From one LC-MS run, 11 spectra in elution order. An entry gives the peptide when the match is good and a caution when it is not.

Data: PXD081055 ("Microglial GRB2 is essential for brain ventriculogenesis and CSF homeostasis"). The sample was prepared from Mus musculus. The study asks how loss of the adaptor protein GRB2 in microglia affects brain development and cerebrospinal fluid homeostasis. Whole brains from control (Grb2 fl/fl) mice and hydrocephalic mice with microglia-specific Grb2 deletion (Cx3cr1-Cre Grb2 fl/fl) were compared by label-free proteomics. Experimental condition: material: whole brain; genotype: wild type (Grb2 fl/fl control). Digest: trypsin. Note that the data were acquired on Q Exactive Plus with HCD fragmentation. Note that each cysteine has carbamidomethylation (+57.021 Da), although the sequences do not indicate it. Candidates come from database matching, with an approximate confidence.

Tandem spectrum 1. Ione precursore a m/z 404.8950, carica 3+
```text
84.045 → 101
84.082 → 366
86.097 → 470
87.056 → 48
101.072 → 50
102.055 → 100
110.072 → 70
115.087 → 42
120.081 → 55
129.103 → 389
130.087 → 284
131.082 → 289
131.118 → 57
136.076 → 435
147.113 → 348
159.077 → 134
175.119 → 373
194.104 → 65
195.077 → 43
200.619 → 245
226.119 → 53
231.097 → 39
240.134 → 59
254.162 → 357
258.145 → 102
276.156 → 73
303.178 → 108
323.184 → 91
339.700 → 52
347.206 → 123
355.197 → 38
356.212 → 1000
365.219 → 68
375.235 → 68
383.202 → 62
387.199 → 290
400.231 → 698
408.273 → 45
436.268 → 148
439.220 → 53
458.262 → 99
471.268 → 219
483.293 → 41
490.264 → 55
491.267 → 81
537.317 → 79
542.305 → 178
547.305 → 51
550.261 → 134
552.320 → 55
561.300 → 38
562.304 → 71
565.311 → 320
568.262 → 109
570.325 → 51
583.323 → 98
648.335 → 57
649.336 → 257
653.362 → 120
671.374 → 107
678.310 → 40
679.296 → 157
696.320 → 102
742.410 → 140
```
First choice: KPLGSSTAAPQR - 0.99
Theoretical neutral mass: 1211.6622 Da
Share of listed intensity explained: 35%
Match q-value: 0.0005
Protein's organism: Mus musculus
Precursor neutral mass: 1211.663 Da
Marked peaks:
y3	400.23
imm. L/I	86.10
y1	175.12
imm. K-NH3	84.08
y3²⁺	200.62
y4	471.27
y5	542.31
b8	742.41
b7-H2O	653.36
y2	303.18
b7	671.37
internal LGS	258.15
imm. Q-NH3	84.05
y3-NH3	383.20
internal AAP	240.13
b6-H2O	552.32
b6	570.33
imm. Q	101.07
b5	483.29
internal PLGS	355.20

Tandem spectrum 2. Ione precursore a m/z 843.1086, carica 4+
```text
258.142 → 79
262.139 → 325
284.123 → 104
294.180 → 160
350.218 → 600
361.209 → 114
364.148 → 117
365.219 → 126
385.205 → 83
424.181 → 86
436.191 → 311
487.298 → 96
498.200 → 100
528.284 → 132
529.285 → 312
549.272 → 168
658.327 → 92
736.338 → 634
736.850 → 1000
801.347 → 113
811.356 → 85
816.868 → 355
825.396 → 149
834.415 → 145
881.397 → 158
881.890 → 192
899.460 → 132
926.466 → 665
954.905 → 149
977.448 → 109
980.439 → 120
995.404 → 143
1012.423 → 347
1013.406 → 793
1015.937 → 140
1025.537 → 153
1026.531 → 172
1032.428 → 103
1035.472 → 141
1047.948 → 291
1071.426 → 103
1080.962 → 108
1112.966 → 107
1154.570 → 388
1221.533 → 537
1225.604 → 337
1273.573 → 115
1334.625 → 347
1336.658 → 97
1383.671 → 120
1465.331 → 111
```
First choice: VPTEEEDGSSLEADM[Oxidation]ECPNQRPTESSDVDK via the M+2 peak - 0.90
Theoretical neutral mass: 3366.3988 Da
Share of listed intensity explained: 32%
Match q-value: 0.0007
Protein's organism: Mus musculus
Precursor neutral mass: 3368.405 Da (M+2 peak)
Marked peaks:
y13²⁺	736.85
b10-H2O	1013.41
y14²⁺	816.87
y17²⁺	1012.42
y2	262.14
y18²⁺	1047.95
y15²⁺	881.40
y16²⁺	954.91
y18-CH4SO²⁺	1015.94
y3	361.21
y9	977.45

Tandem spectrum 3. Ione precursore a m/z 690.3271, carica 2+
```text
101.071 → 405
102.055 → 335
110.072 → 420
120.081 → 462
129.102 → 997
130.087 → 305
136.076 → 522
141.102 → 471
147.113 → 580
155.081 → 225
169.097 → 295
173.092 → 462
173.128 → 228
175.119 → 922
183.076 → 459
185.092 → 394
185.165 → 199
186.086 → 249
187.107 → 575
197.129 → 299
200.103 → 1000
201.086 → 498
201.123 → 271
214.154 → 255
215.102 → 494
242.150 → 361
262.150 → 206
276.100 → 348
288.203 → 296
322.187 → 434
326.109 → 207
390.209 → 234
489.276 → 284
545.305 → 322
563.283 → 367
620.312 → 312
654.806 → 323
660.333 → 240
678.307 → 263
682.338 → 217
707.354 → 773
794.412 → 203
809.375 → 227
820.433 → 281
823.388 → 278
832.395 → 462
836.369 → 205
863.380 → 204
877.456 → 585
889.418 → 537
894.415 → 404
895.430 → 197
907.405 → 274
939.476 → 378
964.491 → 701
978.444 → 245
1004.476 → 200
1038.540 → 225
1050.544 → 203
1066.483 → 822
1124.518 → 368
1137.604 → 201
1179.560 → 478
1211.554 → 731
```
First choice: APSCSGLSMVSGAR - 0.99
Theoretical neutral mass: 1378.6333 Da
Share of listed intensity explained: 25%
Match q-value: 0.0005
Protein's organism: Mus musculus
Precursor neutral mass: 1378.640 Da
Marked peaks:
y1	175.12
y7	707.35
y12	1211.55
y10	964.49
y9	877.46
a2	141.10
y11	1124.52
y13²⁺	654.81
y6	620.31
b2	169.10
y5	489.28
y8	820.43
y4	390.21

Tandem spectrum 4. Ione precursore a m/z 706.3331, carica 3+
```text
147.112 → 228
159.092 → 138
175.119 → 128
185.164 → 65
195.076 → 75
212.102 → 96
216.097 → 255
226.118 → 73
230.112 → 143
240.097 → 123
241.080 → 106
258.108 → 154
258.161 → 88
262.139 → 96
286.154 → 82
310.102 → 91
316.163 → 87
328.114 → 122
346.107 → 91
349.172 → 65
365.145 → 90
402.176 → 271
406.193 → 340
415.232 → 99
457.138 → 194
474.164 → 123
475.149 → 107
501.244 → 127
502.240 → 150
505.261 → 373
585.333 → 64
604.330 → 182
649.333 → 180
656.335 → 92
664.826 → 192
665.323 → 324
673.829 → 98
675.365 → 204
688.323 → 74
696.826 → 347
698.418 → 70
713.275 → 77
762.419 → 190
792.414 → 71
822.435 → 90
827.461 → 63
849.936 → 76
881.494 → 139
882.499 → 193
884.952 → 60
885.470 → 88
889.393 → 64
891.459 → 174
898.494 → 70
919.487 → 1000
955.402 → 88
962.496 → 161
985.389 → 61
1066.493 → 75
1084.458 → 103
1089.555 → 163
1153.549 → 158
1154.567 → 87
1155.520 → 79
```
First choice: KNPGVGN[Deamidated]GDDEAAELM[Oxidation]QQVK - 0.75; else KN[Deamidated]PGVGNGDDEAAELM[Oxidation]QQVK - 0.05
Precursor neutral mass: 2115.977 Da
Marked peaks, taking the likeliest candidate:
y12²⁺	696.83
y1	147.11
y6	762.42
y5	649.33
y7	891.46
y8	962.50
b11	1084.46
b10	955.40
b2-NH3	226.12
y6-CH4SO	698.42
y8-CH4SO	898.49
y5-CH4SO	585.33
y17²⁺	889.39
y7-CH4SO	827.46

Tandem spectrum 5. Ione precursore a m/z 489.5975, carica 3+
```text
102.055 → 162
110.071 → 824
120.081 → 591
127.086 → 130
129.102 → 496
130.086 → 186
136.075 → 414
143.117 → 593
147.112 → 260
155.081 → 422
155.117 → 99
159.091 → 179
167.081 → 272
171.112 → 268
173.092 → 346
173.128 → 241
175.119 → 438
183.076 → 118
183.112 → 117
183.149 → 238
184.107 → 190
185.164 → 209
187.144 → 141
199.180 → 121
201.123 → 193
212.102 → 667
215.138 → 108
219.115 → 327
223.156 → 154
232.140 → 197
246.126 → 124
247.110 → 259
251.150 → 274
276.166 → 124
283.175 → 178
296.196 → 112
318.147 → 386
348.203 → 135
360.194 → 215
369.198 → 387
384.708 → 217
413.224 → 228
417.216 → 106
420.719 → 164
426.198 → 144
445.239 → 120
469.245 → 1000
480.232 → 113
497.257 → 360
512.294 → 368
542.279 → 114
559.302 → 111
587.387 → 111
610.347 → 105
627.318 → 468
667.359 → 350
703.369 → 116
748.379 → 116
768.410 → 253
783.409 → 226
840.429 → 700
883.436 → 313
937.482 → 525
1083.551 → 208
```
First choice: GLM[Oxidation]VLPGGVDVHTR - 0.99
Theoretical neutral mass: 1465.7711 Da
Share of listed intensity explained: 43%
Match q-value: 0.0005
Protein's organism: Mus musculus
Precursor neutral mass: 1465.771 Da
Marked peaks:
y9²⁺	469.25
imm. H	110.07
y8	840.43
internal PGG	212.10
a2	143.12
y9	937.48
y5	627.32
y1	175.12
b3	318.15
y4	512.29
b2	171.11
y3	413.22
y7	783.41
internal LM[Oxidation]V	360.19
y8²⁺	420.72
internal PGGVD	426.20
y2	276.17
b4	417.22

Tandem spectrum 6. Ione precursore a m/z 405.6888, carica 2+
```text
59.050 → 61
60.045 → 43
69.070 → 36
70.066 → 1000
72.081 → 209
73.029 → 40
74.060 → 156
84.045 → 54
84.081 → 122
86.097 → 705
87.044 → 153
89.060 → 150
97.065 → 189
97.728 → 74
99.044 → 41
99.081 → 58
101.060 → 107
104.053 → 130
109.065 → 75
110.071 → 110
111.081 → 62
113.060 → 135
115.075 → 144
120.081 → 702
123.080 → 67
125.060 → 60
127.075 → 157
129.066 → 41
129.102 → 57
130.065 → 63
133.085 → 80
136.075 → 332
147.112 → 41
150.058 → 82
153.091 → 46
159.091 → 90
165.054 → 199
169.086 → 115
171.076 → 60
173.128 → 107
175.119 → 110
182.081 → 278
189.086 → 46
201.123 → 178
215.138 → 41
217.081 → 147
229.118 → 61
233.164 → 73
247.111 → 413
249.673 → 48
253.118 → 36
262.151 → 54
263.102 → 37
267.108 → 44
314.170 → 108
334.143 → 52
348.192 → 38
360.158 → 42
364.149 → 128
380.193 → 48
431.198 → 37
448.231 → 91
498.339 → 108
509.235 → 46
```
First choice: unassigned
Precursor neutral mass: 809.363 Da

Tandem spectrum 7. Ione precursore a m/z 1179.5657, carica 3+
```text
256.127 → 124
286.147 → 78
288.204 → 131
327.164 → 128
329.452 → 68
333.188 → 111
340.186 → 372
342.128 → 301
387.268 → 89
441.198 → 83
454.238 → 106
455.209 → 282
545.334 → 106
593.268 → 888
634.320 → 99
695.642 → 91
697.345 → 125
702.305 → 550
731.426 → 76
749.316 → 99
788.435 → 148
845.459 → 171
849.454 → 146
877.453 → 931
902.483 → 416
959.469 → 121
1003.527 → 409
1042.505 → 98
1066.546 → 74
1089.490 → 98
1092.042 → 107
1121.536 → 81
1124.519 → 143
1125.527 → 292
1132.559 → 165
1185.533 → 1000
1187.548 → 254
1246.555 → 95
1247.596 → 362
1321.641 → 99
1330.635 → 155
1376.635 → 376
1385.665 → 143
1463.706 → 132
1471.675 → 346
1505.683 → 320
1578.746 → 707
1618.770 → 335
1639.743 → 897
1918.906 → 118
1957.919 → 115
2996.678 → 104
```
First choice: ERPAPPGTAPPSYAADPLELEEDETGGGWSAVLR via the M+1 peak - 0.99
Theoretical neutral mass: 3534.6903 Da
Share of listed intensity explained: 50%
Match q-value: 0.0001
Protein's organism: Mus musculus
Precursor neutral mass: 3535.675 Da (M+1 peak)
Marked peaks:
b9	877.45
b16	1578.75
y9	902.48
y10	1003.53
y13	1376.64
internal PLE	340.19
y12	1247.60
y15	1618.77
y14	1505.68
internal DPLE	455.21
y8	845.46
y11	1132.56
y7	788.44
a9	849.45
b15	1463.71
y2	288.20
internal PGTA	327.16
internal PGT	256.13
b19²⁺	959.47
y18	1957.92
y5	545.33
b4	454.24
b13	1321.64
y3	387.27
b2	286.15
y6	731.43

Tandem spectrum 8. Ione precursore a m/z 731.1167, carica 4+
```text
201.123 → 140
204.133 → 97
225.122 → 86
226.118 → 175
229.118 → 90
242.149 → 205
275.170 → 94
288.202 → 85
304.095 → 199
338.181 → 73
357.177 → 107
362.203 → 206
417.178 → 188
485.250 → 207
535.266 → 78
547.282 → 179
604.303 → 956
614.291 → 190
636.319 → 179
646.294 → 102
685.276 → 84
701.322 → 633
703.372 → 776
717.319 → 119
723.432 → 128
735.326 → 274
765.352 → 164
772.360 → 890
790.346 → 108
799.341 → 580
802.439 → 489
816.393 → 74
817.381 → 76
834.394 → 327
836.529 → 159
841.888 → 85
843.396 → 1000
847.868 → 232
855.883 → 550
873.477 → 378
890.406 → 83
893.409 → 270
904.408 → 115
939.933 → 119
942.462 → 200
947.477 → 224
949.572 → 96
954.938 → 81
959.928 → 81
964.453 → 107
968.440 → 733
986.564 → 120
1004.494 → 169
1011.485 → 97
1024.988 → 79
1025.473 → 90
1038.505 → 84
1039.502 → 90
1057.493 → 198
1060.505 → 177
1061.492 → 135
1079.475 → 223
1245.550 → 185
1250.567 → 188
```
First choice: LQDAFSAIGQNADLDLPQIAVVGGQSAGK with a potassium ion in place of a proton (+37.956 Da) (unlocalised) - 0.40
Precursor neutral mass: 2920.438 Da
Marked peaks:
y7	604.30
y8	703.37
y9	802.44
y10	873.48
y4	362.20
b2	242.15
y6	547.28
y11	986.56
b3	357.18
y2	204.13
y3	275.17
b2-NH3	225.12
y21²⁺	1038.51

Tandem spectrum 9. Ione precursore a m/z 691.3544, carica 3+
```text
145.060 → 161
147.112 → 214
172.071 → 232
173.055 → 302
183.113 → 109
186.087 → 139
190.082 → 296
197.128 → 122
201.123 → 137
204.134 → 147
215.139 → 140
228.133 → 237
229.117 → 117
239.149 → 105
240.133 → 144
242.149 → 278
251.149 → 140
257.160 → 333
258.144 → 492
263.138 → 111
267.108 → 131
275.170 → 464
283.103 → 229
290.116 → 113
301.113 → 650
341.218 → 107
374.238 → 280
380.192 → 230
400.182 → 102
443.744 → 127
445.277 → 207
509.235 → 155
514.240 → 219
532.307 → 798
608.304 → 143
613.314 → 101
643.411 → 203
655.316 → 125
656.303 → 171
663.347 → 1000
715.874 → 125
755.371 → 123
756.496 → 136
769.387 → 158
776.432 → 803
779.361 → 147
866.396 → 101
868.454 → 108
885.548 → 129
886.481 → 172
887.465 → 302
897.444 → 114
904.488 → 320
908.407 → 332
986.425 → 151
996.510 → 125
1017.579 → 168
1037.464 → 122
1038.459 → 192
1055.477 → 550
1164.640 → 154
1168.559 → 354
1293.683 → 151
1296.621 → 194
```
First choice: N[Deamidated]GQVELHEFLQLMSAVQK - 0.95
Theoretical neutral mass: 2071.0408 Da
Share of listed intensity explained: 74%
Protein's organism: Mus musculus
Precursor neutral mass: 2071.041 Da
Marked peaks:
y6	663.35
y7	776.43
y5	532.31
b3	301.11
b9	1055.48
y2-NH3	258.14
y2	275.17
b10	1168.56
y2-H2O	257.16
b8	908.41
y8	904.49
b2	173.06
y8-NH3	887.47
y3	374.24
internal LQ	242.15
internal QV	228.13
internal ELH	380.19
b3-H2O	283.10
y1	147.11
y4	445.28
b11	1296.62
b9-NH3	1038.46
y9	1017.58
a2	145.06
internal ELHE	509.24
y10	1164.64
y11	1293.68
b7	779.36
internal LH	251.15
internal GQ	186.09
internal VE-CO	201.12
internal HE	267.11
y8-H2O²⁺	443.74
y12²⁺	715.87
b9-H2O	1037.46
internal VE	229.12
internal MSA	290.12
b4	400.18

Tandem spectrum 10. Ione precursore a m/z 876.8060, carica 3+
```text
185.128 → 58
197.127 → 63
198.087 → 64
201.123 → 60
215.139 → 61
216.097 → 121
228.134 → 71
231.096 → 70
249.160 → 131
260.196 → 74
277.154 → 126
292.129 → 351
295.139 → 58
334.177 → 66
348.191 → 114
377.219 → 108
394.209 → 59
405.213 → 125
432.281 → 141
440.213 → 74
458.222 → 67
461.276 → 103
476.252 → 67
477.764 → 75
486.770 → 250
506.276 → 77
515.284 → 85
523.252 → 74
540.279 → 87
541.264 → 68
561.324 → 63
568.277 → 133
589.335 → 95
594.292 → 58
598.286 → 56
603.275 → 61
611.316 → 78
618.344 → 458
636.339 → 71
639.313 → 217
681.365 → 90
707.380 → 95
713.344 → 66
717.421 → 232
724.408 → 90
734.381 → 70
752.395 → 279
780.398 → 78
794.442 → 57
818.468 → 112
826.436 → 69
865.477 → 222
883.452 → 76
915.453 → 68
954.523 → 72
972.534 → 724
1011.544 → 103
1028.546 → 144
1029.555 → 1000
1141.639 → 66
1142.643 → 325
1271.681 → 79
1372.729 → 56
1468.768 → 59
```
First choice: AGYLYALLYLNTEIGPGTVGETAIK via the M+1 peak - 0.99
Theoretical neutral mass: 2626.3894 Da
Share of listed intensity explained: 80%
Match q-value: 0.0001
Protein's organism: Mus musculus
Precursor neutral mass: 2627.396 Da (M+1 peak)
Marked peaks:
y11	1029.56
y10	972.53
y6	618.34
b3	292.13
y12	1142.64
b7	752.40
y10²⁺	486.77
b8	865.48
b6	639.31
b9	1028.55
y4	432.28
b5	568.28
internal YL-CO	249.16
internal YL	277.15
b4	405.21
internal NT	216.10
internal LYA	348.19
y8	818.47
a4	377.22
y11-H2O	1011.54
internal LYAL	461.28
a5	540.28
y11²⁺	515.28
y13	1271.68
a6	611.32
y11-H2O²⁺	506.28
y10-H2O²⁺	477.76
y2	260.20
y10-H2O	954.52
y13²⁺	636.34
internal LN	228.13
internal TE	231.10
b7-H2O	734.38
internal PGTVGE	541.26
internal LNTE	458.22
internal GYL	334.18
internal NT-H2O	198.09
y5	561.32
internal TV	201.12
y15-H2O	1468.77
internal AL	185.13
y14	1372.73

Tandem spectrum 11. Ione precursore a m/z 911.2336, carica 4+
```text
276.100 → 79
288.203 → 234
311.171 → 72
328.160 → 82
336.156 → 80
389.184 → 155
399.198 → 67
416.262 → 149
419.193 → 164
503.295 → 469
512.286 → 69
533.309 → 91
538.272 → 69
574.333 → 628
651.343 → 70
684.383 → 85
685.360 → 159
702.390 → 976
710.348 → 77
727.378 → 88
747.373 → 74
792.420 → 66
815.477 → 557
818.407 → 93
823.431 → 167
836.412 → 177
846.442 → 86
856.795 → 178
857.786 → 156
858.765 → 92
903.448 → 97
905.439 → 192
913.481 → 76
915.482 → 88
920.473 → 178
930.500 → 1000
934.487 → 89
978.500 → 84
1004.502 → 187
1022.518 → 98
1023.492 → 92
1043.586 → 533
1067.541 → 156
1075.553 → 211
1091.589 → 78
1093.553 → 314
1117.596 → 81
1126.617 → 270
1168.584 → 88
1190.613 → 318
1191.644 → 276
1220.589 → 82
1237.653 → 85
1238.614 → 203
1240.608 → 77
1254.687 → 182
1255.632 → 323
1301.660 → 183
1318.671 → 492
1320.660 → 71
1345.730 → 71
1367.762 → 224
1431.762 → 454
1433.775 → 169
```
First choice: AYTTQSLASVAYLINTLANNVLQM[Oxidation]LDIQASQLR via the M+2 peak - 0.95
Theoretical neutral mass: 3638.8978 Da
Share of listed intensity explained: 72%
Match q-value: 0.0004
Protein's organism: Mus musculus
Precursor neutral mass: 3640.905 Da (M+2 peak)
Marked peaks:
y8	930.50
y6	702.39
y5	574.33
y7	815.48
y9	1043.59
y11	1318.67
y4	503.30
y12	1431.76
y10	1190.61
b11	1093.55
y10-CH4SO	1126.62
y2	288.20
y12-CH4SO	1367.76
b12-H2O	1238.61
b9-H2O	905.44
b10-H2O	1004.50
y11-NH3	1301.66
y11-CH4SO	1254.69
b8	836.41
b4-H2O	419.19
y6-NH3	685.36
internal LQM[Oxidation]	389.18
y3	416.26
b10	1022.52
b8-H2O	818.41
y16²⁺	915.48
y6-H2O	684.38
internal NNV	328.16
b3	336.16
internal QM[Oxidation]	276.10
y8-NH3	913.48
b7-H2O	747.37
internal ANNV	399.20